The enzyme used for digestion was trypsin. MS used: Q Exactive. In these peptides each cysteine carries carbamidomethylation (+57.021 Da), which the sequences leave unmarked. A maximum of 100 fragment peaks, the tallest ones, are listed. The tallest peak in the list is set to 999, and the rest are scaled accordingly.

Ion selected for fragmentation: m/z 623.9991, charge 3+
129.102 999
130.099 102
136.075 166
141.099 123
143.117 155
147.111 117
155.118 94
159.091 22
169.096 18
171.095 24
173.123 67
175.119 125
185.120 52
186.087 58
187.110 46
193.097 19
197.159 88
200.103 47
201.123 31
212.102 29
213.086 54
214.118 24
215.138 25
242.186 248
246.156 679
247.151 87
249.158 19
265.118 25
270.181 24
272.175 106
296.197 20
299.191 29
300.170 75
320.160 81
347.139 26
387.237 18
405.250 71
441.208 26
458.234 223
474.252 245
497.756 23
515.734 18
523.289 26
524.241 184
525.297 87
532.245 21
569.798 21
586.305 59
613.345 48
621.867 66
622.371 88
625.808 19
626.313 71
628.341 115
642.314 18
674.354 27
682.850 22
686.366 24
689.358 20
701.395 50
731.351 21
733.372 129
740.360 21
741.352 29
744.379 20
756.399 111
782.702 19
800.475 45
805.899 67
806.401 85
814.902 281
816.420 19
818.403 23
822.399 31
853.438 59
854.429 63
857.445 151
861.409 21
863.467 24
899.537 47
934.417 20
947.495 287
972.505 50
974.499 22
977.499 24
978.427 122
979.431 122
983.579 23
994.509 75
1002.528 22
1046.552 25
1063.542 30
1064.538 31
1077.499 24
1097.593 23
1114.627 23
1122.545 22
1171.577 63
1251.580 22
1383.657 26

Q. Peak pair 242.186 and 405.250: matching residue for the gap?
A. Observed difference: 163.064. Matching residue: tyrosine (Y). Residue mass: 163.063.

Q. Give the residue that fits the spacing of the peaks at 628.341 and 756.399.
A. It works out to 128.058, which fits glutamine (Q) (residue mass 128.059).

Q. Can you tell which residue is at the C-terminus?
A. R (arginine).

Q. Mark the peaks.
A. 175.119 (y1) | 246.156 (y2) | 458.234 (y4) | 628.341 (y6) | 756.399 (y7) | 857.445 (y8) | 994.509 (y9) | 497.756 (y9(2+)) | 626.313 (y11(2+)) | 682.850 (y12(2+)) | 733.372 (y13(2+)) | 814.902 (y14(2+)) | 586.305 (y15(3+)) | 242.186 (b2) | 405.250 (b3) | 441.208 (y4-NH3) | 805.899 (y14-H2O(2+)) | 387.237 (b3-H2O) | 136.075 (imm(Y)) | 806.401 (y14-H2O(2+) isotope)

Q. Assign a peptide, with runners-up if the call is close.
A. IKYTIEQHTQGIPDAR (very strong)